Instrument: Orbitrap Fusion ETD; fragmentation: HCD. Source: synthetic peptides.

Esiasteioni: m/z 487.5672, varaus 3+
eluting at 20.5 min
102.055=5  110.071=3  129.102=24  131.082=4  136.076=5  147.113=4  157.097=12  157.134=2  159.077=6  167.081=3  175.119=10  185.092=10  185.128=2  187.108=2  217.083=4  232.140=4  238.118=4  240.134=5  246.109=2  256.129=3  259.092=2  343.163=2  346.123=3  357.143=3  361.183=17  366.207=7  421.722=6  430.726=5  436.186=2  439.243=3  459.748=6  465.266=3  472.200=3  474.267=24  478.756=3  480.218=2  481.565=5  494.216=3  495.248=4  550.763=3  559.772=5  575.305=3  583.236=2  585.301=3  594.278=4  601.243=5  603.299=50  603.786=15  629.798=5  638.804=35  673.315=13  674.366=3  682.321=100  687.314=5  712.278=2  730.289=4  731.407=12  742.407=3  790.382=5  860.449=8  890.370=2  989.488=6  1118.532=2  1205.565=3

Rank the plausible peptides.
PSASEEEKELGER - 99%

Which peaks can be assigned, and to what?
- immonium E, 102.06
- SA-CO internal, 131.08
- a(2), 157.10
- SA internal, 159.08
- b(2)-H2O, 167.08
- y(1), 175.12
- b(2), 185.09
- SE internal, 217.08
- b(3)-H2O, 238.12
- SAS internal, 246.11
- b(3), 256.13
- EE internal, 259.09
- b(4), 343.16
- SEE internal, 346.12
- y(3), 361.18
- y(6)++, 366.21
- y(7)-H2O++, 421.72
- y(7)++, 430.73
- b(5), 472.20
- y(4), 474.27
- precursor-H2O+++, 481.57
- b(9)++, 494.22
- y(8)++, 495.25
- b(10)++, 550.76
- y(9)++, 559.77
- b(6)-H2O, 583.24
- y(5)-H2O, 585.30
- y(10)-H2O++, 594.28
- b(6), 601.24
- y(11)-H2O++, 629.80
- y(11)++, 638.80
- y(12)-H2O++, 673.32
- y(12)++, 682.32
- b(7)-H2O, 712.28
- b(7), 730.29
- y(6), 731.41
- y(7), 860.45
- y(8), 989.49
- y(9), 1118.53
- y(10), 1205.57

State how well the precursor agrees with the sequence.
Taking 487.5670 as the calculated m/z, the error equals +0.5 ppm.

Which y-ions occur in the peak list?
y1, y3, y4, y6, y7, y8, y9, y10, y11 and y12.

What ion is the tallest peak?
m/z 682.321 represents y(12)++, namely the last 12 residues (SASEEEKELGER), charge 2+.

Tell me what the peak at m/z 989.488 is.
The peak at m/z 989.488 is assigned to y(8), which represents the last 8 residues (EEKELGER), charge 1+.